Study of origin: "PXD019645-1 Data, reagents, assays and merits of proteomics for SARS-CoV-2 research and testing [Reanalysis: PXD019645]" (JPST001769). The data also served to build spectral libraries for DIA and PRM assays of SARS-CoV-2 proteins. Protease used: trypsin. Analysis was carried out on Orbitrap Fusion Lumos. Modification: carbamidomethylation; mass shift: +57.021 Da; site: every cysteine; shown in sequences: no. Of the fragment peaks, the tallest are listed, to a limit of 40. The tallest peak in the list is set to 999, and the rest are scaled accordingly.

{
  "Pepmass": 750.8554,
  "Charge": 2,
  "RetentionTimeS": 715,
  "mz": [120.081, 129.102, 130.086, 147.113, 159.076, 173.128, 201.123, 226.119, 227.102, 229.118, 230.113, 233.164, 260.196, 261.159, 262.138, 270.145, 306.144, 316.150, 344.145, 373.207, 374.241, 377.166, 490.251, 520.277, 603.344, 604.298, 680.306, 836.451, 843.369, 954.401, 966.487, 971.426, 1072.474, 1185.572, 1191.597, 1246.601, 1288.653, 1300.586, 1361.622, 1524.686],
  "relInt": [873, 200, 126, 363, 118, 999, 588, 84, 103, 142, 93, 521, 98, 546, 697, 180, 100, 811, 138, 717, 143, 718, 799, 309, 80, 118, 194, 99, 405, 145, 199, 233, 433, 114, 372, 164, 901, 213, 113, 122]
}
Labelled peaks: 120.081 -> F immonium, 129.102 -> y1-18, 130.086 -> y1-17, 147.113 -> y1, 173.128 -> a2, 201.123 -> b2, 227.102 -> internal PE, 229.118 -> internal LD, 230.113 -> internal TQ, 316.150 -> b3, 373.207 -> y3, 520.277 -> y4, 680.306 -> y5, 843.369 -> y6, 954.401 -> y7-17, 971.426 -> y7, 1072.474 -> y8, 1300.586 -> y10
Rank 1: SLDLTQYCFPEK
Match confidence: very high, 99%
Close rivals: none in contention
Theoretical neutral mass: 1499.6966 Da
Precursor mass error: -0.3 ppm
Explained intensity: 52%
Measured neutral mass: 1499.696 Da
Order taken from the database: S1-L2, P10-E11